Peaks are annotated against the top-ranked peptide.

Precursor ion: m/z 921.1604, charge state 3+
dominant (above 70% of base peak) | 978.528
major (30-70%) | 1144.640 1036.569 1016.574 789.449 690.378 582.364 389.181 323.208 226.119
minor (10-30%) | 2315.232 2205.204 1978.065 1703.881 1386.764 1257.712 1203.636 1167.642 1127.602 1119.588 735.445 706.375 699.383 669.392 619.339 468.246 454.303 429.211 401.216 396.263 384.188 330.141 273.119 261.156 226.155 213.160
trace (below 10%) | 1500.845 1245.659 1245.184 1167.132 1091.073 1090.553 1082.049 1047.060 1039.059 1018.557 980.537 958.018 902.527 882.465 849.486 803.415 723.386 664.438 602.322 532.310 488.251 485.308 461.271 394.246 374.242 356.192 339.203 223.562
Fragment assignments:
b3 273.119
int. PPK 323.208
b4 330.141
int. VQQ 356.192
int. PPKA 394.246
a5 401.216
b5 429.211
y5 485.308
y6 582.364
y7 669.392
y13-NH3 2+ 706.375
y18-H2O 2+ 980.537
y19 2+ 1039.059
b19 2+ 1047.060
b20-NH3 2+ 1082.049
b20 2+ 1090.553
y21 2+ 1167.132
y23 2+ 1245.184
b16 1703.881
y18 1978.065
y20 2205.204
y21-H2O 2315.232
First choice: SGQGVQQVADHIIRDVLFESPPKAAV
Match probability: 90%
Modifications: none; Formula: C122H197N35O38; Calculated monoisotopic mass: 2760.4559 Da; Protein: Urease accessory protein UreG (ureG, A0A060HK87); Organism: Nitrososphaera viennensis; Order not shown by the fragments: S1-Q3, A9-V16, L17-E19, P22-V26

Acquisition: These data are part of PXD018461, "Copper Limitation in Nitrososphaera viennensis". Sample species: Nitrososphaera viennensis EN76. The sample: strain: EN76; material: cells; treatment: copper limitation (TETA chelator); time: 13 days; extract: TRIzol protein extract. Protease used: trypsin. The spectra were recorded on Q Exactive Plus. Where isotope peaks gave a fragment's charge, it was converted to its singly charged m/z.